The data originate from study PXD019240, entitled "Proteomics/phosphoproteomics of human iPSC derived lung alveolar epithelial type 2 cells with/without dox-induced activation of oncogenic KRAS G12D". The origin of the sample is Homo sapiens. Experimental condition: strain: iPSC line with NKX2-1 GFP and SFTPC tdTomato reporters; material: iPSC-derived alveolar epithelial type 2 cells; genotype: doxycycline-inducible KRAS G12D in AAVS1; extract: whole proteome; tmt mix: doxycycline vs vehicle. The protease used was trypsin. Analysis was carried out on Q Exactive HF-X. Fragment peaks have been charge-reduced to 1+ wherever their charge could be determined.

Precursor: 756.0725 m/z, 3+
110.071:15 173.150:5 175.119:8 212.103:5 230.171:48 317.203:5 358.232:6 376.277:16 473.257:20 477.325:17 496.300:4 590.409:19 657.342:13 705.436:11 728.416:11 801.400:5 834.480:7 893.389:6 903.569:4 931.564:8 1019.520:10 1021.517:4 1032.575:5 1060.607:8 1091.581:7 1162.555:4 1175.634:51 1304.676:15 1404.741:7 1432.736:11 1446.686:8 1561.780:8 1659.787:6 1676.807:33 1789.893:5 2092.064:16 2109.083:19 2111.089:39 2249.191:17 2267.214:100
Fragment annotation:
* 376.277 = y1 +K(+229.16)
* 477.325 = y2 +T
* 590.409 = y3 +L
* 705.436 = y4 +D
* 834.480 = y5 +E
* 1091.581 = y7 +EQ
* 317.203 = b1 +(+229.16)-S
* 931.564 = b4 +QK(+229.16)E
* 1060.607 = b5 +E
* 1175.634 = b6 +D
* 1304.676 = b7 +E
* 1432.736 = b8 +Q
* 1561.780 = b9 +E
* 1676.807 = b10 +D
* 1789.893 = b11 +L
* 473.257 = y6-NH3++
* 1446.686 = y10-H2O
* 1659.787 = b10-NH3
* 903.569 = a4
* 1404.741 = a8
* 230.171 = intact tag
Shortlist:
- (+229.16)-SQK(+229.16)EEDEQEDLTK(+229.16)	very high, 99%
PTMs: a TMT 6/10/11-plex tag on the N-terminus, a TMT 6/10/11-plex tag on K3 and a TMT 6/10/11-plex tag on K13 | Chemical formula: C87[13C]12H163N20[15N]3O36 | Theoretical neutral mass: 2265.1945 Da | Precursor error: +0.5 ppm | Explained intensity: 52% | From protein: SWI/SNF complex subunit SMARCC1 (SMARCC1, Q92922) | Observed mass: 2265.196 Da